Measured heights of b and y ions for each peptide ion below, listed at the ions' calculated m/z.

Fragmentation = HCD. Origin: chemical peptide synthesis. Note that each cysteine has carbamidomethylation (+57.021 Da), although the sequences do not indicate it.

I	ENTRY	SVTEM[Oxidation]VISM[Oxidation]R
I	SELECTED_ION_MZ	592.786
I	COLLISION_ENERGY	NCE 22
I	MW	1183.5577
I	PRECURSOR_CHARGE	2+
   peak_mz  rel. int. assignment
  175.1190          4         y1
  187.1077         22         b2
  288.1554         10         b3
  322.1544          6         y2
  384.6908          7       y6++
  409.1864         44         y3
  417.1980          5         b4
  449.2121          7       y7++
  499.7359        100       y8++
  522.2704         30         y4
  549.2701          3       y9++
  564.2334          6         b5
  621.3389         20         y5
  663.3018         12         b6
  768.3743         28         y6
  776.3859          9         b7
  863.4179          1         b8
  897.4169         15         y7
  998.4645         40         y8
 1010.4533          1         b9

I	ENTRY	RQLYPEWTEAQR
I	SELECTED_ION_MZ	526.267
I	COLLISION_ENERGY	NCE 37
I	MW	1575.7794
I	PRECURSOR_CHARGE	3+
   peak_mz  rel. int. assignment
  175.1190         22         y1
  281.1608          2       b4++
  285.1670         15         b2
  302.6561          1       y5++
  303.1775          7         y2
  374.2146         45         y3
  398.2510         57         b3
  487.2481          1       b7++
  503.2572         50         y4
  508.7434          1       y8++
  561.3143        100         b4
  604.3049         89         y5
  658.3671          2         b5
  787.4097         76         b6
  790.3842         52         y6
  919.4268         12         y7
  973.4890          5         b7
 1016.4796         10         y8

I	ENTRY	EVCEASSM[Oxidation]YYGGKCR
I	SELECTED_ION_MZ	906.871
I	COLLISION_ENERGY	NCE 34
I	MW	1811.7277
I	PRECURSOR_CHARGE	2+
   peak_mz  rel. int. assignment
  175.1190         27         y1
  229.1183         23         b2
  335.1496         24         y2
  389.1489         33         b3
  463.2446          7         y3
  518.1915         17         b4
  520.2661         23         y4
  577.2875        100         y5
  589.2286          9         b5
  612.7604         10      y10++
  648.2790         14      y11++
  740.3508         84         y6
  792.8156         19      y13++
  903.4141         83         y7
 1050.4496         20         y8
 1137.4816         33         y9
 1224.5135         57        y10
 1295.5507         34        y11
 1424.5933         17        y12
 1584.6239         10        y13

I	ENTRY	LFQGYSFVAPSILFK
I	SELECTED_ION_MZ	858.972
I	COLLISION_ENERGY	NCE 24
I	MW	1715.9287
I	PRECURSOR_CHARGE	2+
   peak_mz  rel. int. assignment
  147.1128          8         y1
  261.1598         32         b2
  294.1812         18         y2
  389.2183         39         b3
  407.2653         21         y3
  446.2398         21         b4
  520.3494          3         y4
  607.3813          3         y5
  609.3031         21         b5
  696.3351         10         b6
  704.4341         92         y6
  728.8954         40      y13++
  775.4713        100         y7
  802.4296          7      y14++
  843.4036          8         b7
  874.5397         61         y8
  942.4720         10         b8
 1013.5091         11         b9
 1021.6081         45         y9
 1108.6401         92        y10
 1271.7035         20        y11
 1310.6780          3        b12
 1328.7249         53        y12
 1423.7620          1        b13
 1456.7834          8        y13

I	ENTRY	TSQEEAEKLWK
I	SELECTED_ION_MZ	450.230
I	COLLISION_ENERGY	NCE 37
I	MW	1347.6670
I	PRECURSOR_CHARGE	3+
   peak_mz  rel. int. assignment
  147.1128         77         y1
  189.0870         36         b2
  287.6892          3       y4++
  333.1921        100         y2
  352.2105          3       y5++
  387.7291         14       y6++
  446.1881          3         b4
  446.2762         51         y3
  452.2504          5       y7++
  516.7717          2       y8++
  574.3712         37         y4
  624.3170          3      y10++
  703.4138         25         y5
  774.4509         37         y6
  903.4935         23         y7
 1016.4895          2         b9
 1032.5360         18         y8

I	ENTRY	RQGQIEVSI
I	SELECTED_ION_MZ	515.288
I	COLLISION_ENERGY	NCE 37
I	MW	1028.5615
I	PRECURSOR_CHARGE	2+
   peak_mz  rel. int. assignment
  132.1019         23         y1
  219.1339         40         y2
  235.6271          3       b4++
  285.1670          2         b2
  342.1884          1         b3
  470.2470         29         b4
  583.3311         26         b5
  712.3737        100         b6
  811.4421         16         b7
  898.4741          9         b8

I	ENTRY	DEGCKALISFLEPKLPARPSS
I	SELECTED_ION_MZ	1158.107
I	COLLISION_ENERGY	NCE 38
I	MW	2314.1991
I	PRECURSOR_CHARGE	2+
   peak_mz  rel. int. assignment
  245.0768         31         b2
  290.1347          5         y3
  302.0983         15         b3
  462.1289         20         b4
  590.2239         12         b5
  614.3256         58         y6
  661.2610         55         b6
  727.4097         16         y7
  774.3451         30         b7
  887.4291          8         b8
  952.5574        100         y9
 1081.6000         21        y10
 1194.6841         19        y11
 1341.7526         18        y12
 1428.7845         37        y13
 1541.8687         10        y14